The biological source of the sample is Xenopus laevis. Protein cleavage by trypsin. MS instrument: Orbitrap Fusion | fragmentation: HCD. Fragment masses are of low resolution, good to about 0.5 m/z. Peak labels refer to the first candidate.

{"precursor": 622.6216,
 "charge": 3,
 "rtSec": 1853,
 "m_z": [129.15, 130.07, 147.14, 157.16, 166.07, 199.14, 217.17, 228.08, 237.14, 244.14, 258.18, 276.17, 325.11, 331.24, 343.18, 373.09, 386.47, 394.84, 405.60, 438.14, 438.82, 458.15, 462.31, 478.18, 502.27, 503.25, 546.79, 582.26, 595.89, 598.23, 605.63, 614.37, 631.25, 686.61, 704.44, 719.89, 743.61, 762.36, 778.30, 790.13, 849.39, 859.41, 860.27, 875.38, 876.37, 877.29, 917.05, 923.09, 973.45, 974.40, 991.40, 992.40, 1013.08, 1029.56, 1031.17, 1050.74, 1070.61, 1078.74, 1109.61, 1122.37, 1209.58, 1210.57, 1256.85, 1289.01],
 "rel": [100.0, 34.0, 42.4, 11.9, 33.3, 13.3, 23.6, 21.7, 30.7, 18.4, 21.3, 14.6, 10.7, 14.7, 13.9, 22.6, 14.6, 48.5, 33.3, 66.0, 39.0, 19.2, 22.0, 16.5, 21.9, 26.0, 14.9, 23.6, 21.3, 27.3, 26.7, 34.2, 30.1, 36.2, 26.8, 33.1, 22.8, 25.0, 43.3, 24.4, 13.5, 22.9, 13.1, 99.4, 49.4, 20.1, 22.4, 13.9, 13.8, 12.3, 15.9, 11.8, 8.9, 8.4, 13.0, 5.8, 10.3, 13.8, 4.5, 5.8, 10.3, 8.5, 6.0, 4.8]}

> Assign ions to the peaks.
y7 at 875.38, y7^2+ at 438.14, y7 isotope at 876.37, y6 at 778.30, y1 at 147.14, y5 at 631.25, y4 at 503.25, b8 at 790.13, y10^2+ at 582.26, b3 at 373.09, b4 at 502.27, b2 at 244.14, b10 at 991.40, y2 at 276.17, b10 isotope at 992.40

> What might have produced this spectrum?
KDEESGGSSNPFQNLEK (prob. 0.99)